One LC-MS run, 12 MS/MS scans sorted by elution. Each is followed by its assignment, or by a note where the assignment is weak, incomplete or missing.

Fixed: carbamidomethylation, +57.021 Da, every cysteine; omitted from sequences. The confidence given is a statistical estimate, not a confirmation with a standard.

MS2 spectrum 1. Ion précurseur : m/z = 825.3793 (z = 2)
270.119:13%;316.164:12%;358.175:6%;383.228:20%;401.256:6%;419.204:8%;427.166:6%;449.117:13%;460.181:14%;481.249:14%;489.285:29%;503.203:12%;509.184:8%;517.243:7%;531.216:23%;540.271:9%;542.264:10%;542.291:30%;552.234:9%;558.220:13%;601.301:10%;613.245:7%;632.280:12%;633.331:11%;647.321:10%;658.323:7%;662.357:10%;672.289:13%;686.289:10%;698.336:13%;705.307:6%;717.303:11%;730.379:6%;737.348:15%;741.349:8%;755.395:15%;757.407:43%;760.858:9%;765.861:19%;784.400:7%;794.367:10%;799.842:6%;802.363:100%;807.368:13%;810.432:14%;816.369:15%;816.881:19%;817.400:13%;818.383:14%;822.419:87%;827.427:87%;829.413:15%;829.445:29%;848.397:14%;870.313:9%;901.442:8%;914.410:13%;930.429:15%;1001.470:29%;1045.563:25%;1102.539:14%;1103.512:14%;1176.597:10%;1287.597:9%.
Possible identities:
  QSFNATAQPANDETR | probable, 90%
PTMs: none
Chemical formula: C67H104N22O27
Theoretical neutral mass: 1648.7441 Da
Error: -0.0 ppm
Fragment annotation: [(358.18, "internal NATA"), (460.18, "b4-17"), (503.20, "y4-17"), (531.22, "b5-17"), (705.31, "y6"), (802.36, "y7"), (816.37, "parent-18^2"), (816.88, "parent-17^2"), (848.40, "b8"), (930.43, "y8"), (1001.47, "y9"), (1287.60, "y12")]

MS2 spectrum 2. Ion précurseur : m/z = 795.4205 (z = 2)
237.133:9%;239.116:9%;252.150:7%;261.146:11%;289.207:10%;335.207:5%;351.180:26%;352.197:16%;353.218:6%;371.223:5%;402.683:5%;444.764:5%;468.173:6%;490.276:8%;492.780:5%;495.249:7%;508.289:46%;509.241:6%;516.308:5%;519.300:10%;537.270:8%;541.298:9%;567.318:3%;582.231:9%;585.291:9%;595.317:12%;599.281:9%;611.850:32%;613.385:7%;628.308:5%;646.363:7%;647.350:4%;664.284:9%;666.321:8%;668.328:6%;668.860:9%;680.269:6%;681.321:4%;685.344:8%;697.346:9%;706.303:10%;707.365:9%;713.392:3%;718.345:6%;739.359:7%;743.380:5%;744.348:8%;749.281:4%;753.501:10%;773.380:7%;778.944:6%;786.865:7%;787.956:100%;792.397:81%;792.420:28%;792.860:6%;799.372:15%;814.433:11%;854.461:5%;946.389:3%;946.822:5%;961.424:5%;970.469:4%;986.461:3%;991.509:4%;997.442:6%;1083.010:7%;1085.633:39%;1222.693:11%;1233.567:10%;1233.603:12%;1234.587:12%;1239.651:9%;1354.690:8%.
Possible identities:
  VHNPVVESSIQPQR | uncertain, 60%
Fragment annotation: [(237.13, "b2"), (351.18, "b3"), (646.36, "b6"), (668.86, "y12-17^2"), (1239.65, "y11")]

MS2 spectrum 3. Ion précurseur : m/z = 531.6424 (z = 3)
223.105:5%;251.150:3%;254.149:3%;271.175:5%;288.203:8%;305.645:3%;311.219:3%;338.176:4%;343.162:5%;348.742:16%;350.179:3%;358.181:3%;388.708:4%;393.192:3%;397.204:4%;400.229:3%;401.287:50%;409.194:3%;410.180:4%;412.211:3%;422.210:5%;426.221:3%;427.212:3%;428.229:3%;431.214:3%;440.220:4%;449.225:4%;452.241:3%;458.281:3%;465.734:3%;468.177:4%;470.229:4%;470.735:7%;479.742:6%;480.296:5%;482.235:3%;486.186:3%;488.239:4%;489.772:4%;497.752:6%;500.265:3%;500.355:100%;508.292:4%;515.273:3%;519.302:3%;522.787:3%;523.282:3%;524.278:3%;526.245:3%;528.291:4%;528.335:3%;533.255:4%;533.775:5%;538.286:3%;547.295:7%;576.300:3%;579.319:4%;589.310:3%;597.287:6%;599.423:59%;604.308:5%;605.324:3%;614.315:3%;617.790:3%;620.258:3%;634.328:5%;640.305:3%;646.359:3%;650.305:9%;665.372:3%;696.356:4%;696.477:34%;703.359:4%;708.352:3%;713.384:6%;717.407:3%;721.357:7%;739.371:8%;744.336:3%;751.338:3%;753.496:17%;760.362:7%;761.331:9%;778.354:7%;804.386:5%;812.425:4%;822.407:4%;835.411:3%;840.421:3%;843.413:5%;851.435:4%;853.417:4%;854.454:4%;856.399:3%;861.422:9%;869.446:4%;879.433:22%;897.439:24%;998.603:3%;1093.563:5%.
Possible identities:
  EKLHSGSTGPVVIIR | secure, 99%
PTMs: none
Chemical formula: C70H121N21O21
Theoretical neutral mass: 1591.9046 Da
Error: +0.5 ppm
Fragment annotation: [(251.15, "internal LH"), (254.15, "internal GPV"), (271.18, "y2-17"), (288.20, "y2"), (343.16, "internal STGP"), (348.74, "y6^2"), (401.29, "y3"), (440.22, "b9-18^2"), (449.23, "b9^2"), (480.30, "a4"), (497.75, "b10^2"), (500.36, "y4"), (508.29, "b4"), (538.29, "b11-18^2"), (599.42, "y5"), (634.33, "b6-18"), (696.48, "y6"), (721.36, "b7-18"), (739.37, "b7"), (753.50, "y7"), (812.43, "a8"), (822.41, "b8-18"), (840.42, "b8"), (869.45, "a9"), (879.43, "b9-18"), (897.44, "b9"), (998.60, "y10"), (1093.56, "b11")]

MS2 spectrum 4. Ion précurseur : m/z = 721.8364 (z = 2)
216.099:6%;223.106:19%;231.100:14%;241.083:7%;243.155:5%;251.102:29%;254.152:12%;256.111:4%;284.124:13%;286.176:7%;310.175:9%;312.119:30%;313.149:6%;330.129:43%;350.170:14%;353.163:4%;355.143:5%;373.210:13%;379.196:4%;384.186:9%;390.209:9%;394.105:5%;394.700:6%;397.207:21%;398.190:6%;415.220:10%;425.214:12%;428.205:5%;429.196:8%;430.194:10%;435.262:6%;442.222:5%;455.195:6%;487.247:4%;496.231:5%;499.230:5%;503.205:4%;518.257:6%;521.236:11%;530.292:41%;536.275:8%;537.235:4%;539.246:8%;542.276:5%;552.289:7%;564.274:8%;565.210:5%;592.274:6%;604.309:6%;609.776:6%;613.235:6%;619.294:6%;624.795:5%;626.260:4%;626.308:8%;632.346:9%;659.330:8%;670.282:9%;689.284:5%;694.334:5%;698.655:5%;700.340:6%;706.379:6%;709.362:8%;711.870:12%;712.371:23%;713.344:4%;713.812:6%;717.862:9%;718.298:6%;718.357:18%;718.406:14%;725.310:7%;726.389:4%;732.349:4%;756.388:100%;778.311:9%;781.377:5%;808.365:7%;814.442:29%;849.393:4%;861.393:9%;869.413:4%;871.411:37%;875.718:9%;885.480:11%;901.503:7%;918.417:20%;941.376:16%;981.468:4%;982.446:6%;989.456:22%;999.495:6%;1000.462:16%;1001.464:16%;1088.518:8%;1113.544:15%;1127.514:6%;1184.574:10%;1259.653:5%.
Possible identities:
  EEAIEDPEPSQAK | secure, 99%
PTMs: none
Chemical formula: C60H95N15O26
Theoretical neutral mass: 1441.6573 Da
Error: +0.7 ppm
Fragment annotation: [(231.10, "a2"), (241.08, "b2-18"), (312.12, "b3-18"), (313.15, "internal PSQ"), (330.13, "b3"), (384.19, "internal PSQA"), (429.20, "internal AIED"), (530.29, "y5"), (539.25, "internal PEPSQ"), (659.33, "y6"), (756.39, "y7"), (871.41, "y8"), (982.45, "y9-18"), (1000.46, "y9"), (1001.46, "y9 13C"), (1113.54, "y10"), (1184.57, "y11")]

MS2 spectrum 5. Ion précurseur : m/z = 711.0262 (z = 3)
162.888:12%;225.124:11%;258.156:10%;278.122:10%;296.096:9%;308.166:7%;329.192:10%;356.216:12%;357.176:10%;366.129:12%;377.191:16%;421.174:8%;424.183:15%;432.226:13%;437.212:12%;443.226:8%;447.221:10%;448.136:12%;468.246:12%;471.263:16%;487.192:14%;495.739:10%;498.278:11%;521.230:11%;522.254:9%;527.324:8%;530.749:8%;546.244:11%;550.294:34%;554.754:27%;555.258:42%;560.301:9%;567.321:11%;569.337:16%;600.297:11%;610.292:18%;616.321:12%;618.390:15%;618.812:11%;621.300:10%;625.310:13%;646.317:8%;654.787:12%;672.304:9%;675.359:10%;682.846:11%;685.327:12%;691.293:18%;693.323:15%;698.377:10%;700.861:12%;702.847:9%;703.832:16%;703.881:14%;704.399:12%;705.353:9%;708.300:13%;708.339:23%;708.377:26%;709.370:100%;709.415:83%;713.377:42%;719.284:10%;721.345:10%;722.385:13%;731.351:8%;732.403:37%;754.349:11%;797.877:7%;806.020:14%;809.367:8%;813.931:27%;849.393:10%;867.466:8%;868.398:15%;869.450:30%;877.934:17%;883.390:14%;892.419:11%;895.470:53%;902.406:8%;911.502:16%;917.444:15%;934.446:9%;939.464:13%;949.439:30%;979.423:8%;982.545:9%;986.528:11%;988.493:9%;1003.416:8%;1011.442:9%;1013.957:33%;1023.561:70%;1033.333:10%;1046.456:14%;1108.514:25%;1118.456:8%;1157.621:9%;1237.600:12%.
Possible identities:
  RVEAIYYKPQEVYDAMR | secure, 99%
PTMs: none
Chemical formula: C96H147N25O28S
Theoretical neutral mass: 2130.0568 Da
Error: -0.0 ppm
Fragment annotation: [(357.18, "internal QEV"), (377.19, "y3"), (546.24, "y9-17^2"), (554.75, "y9^2"), (569.34, "b5"), (610.29, "y10-17^2"), (616.32, "b10-17^2"), (618.81, "y10^2"), (705.35, "parent-17^3"), (732.40, "b6"), (754.35, "y6"), (867.47, "a7"), (877.93, "b14^2"), (883.39, "y7"), (895.47, "b7"), (1011.44, "y8"), (1023.56, "b8"), (1108.51, "y9")]

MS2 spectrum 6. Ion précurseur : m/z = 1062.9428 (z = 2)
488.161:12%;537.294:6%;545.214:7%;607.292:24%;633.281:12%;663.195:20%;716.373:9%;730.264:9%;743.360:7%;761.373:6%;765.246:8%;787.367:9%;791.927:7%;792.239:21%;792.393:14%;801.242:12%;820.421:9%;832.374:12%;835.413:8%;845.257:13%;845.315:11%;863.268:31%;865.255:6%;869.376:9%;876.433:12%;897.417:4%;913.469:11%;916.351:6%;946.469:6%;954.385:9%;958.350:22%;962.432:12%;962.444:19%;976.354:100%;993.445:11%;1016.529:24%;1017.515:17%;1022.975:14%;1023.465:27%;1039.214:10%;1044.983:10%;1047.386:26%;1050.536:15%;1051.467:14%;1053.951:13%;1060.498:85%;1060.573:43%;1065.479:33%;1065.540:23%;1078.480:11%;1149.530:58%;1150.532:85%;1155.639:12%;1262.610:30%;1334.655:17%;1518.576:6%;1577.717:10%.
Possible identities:
  MDEGDDEAIADNELTEETK | probable, 90%
PTMs: none
Chemical formula: C84H133N21O41S
Theoretical neutral mass: 2123.8689 Da
Error: +1.0 ppm
Fragment annotation: [(607.29, "y5"), (663.20, "b6"), (792.24, "b7"), (845.26, "b8-18"), (863.27, "b8"), (958.35, "b9-18"), (976.35, "b9"), (1047.39, "b10"), (1053.95, "parent-18^2"), (1060.50, "y9-18"), (1078.48, "y9"), (1149.53, "y10"), (1262.61, "y11"), (1518.58, "b14"), (1577.72, "y14")]

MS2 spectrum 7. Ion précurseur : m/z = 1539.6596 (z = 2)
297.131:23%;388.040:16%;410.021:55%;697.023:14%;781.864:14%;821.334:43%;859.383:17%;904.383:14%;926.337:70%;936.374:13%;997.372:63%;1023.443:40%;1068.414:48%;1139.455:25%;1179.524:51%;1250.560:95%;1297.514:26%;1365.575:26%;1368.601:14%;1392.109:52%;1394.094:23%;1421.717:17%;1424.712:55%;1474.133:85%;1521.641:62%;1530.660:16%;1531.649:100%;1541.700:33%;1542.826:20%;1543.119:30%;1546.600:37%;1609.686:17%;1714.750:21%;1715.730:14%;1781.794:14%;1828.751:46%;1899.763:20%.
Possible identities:
  FENSAGSGATTGVADPFATSAAAAGDDDDLYN | probable, 90%
PTMs: none
Chemical formula: C129H188N34O54
Theoretical neutral mass: 3077.3010 Da
Error: +1.2 ppm
Fragment annotation: [(821.33, "b9"), (904.38, "b10-18"), (926.34, "y8"), (997.37, "y9"), (1023.44, "b11"), (1068.41, "y10"), (1139.46, "y11"), (1179.52, "b13"), (1250.56, "b14"), (1297.51, "y13"), (1365.58, "b15"), (1530.66, "parent-18^2"), (1609.69, "b17"), (1781.79, "b19"), (1828.75, "y18"), (1899.76, "y19")]

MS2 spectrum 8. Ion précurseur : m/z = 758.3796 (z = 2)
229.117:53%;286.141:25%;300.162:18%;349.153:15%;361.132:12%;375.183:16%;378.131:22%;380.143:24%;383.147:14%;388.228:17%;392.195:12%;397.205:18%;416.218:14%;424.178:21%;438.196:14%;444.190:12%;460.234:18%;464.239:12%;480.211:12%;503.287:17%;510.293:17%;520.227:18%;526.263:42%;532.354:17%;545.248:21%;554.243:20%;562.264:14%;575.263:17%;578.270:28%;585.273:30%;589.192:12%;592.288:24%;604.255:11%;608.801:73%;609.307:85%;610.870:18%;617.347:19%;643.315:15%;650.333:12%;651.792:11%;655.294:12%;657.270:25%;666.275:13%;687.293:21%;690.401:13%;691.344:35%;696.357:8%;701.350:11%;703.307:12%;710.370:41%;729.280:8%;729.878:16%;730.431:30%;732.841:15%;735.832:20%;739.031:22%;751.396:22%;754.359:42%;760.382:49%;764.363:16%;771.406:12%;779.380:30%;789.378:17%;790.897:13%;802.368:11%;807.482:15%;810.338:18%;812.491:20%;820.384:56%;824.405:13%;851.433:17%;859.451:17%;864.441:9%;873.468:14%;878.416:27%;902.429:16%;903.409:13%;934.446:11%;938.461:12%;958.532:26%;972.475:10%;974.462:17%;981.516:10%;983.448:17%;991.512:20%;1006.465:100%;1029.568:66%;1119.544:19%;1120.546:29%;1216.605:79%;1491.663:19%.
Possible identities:
  DLAPLWEIDMQGK | secure, 99%
PTMs: none
Chemical formula: C68H106N16O21S
Theoretical neutral mass: 1514.7439 Da
Error: +0.5 ppm
Fragment annotation: [(229.12, "b2"), (397.21, "b4"), (510.29, "b5"), (526.26, "internal PLWE"), (578.27, "y5"), (608.80, "y10^2"), (609.31, "y10^2 13C"), (691.34, "y6"), (802.37, "y7-18"), (820.38, "y7"), (1006.47, "y8"), (1119.54, "y9"), (1216.61, "y10")]

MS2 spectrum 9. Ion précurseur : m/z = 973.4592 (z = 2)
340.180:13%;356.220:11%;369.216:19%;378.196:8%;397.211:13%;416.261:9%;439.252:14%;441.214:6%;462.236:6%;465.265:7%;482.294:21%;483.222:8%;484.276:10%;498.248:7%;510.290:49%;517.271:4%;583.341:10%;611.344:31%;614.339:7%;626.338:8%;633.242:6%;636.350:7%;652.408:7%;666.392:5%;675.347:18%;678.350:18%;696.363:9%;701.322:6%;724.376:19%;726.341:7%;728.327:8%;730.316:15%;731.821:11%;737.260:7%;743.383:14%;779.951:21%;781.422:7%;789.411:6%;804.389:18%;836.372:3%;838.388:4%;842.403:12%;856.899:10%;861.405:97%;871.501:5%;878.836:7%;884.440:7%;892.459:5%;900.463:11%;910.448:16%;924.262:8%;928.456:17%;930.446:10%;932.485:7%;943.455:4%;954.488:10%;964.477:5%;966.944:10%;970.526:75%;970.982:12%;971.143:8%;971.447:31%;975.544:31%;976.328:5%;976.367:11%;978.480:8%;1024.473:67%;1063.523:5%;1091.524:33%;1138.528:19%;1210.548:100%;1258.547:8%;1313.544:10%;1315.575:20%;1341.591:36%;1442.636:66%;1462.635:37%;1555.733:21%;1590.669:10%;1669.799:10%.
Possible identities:
  ELLQFGGFSECDFLQR | probable, 90%
PTMs: only the fixed ones
Chemical formula: C87H128N22O27S
Theoretical neutral mass: 1944.9040 Da
Error: -0.1 ppm
Fragment annotation: [(356.22, "b3"), (416.26, "y3"), (484.28, "b4"), (678.35, "y5"), (731.82, "y12^2"), (838.39, "y6"), (892.46, "b8"), (1258.55, "y10"), (1315.58, "y11"), (1462.64, "y12")]

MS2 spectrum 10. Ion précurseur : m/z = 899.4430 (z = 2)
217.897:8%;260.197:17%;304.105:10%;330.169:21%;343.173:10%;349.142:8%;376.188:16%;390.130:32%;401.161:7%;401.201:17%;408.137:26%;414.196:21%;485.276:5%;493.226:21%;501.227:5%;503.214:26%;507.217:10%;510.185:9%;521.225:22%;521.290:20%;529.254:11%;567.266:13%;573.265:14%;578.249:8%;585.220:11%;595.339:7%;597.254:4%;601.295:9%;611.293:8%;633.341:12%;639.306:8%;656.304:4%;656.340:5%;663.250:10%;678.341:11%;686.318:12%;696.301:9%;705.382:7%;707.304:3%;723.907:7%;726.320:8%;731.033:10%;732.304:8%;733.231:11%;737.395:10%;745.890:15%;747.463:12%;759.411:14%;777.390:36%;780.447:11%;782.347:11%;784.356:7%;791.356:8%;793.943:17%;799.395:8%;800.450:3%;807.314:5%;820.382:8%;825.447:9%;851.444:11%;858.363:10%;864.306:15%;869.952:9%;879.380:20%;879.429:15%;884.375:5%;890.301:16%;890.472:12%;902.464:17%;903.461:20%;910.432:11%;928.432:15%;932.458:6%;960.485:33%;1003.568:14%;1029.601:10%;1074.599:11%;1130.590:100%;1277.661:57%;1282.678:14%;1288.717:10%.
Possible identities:
  EYDLFGIDVIDEEIK | probable, 90%
PTMs: none
Chemical formula: C82H124N16O29
Theoretical neutral mass: 1796.8720 Da
Error: -0.3 ppm
Fragment annotation: [(260.20, "y2"), (376.19, "internal DLF"), (390.13, "b3-18"), (408.14, "b3"), (493.23, "a4"), (503.21, "b4-18"), (521.23, "b4"), (707.30, "b6-18"), (820.38, "b7-18"), (960.49, "y8"), (1130.59, "y10"), (1277.66, "y11")]

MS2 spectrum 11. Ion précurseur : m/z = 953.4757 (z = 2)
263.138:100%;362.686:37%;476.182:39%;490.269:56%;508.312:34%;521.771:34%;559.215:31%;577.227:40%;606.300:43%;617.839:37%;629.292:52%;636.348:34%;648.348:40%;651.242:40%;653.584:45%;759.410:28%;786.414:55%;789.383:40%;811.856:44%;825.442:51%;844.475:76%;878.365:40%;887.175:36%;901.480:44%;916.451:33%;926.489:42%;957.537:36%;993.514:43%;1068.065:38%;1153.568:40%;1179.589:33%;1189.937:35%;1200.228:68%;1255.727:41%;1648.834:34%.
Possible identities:
  SDDWFLNALNSAGLLNR | probable, 90%
PTMs: none
Chemical formula: C84H128N24O27
Theoretical neutral mass: 1904.9381 Da
Error: -0.6 ppm
Fragment annotation: [(651.24, "b5"), (786.41, "y14-17^2"), (844.48, "y8"), (878.37, "b7"), (957.54, "y9"), (1255.73, "y12")]

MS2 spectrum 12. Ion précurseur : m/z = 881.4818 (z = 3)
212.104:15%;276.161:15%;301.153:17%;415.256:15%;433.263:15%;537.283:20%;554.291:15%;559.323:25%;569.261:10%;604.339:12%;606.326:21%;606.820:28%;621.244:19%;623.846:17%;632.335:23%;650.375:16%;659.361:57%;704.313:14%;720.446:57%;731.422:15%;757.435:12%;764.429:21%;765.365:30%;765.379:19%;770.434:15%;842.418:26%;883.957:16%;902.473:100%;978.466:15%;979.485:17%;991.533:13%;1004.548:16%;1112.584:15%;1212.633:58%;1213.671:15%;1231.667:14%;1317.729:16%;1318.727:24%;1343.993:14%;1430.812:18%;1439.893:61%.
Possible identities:
  IFQFLNQIIEALPNVPSPDLAFR | uncertain, 60%
Fragment annotation: [(606.82, "y11^2"), (632.34, "b5-17"), (902.47, "y8"), (1004.55, "b8"), (1212.63, "y11"), (1317.73, "b11"), (1318.73, "b11 13C"), (1430.81, "b12")]

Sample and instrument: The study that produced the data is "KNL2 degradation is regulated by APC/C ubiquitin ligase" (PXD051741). The analysed material came from Arabidopsis thaliana. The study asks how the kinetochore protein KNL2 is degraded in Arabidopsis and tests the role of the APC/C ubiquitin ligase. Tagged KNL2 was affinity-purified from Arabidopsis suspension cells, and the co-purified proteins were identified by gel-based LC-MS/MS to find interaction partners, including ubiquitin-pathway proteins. Sample details: extract: IgG bead affinity purification, in-gel tryptic digest. The protease used was trypsin. The measurements were made on maXis.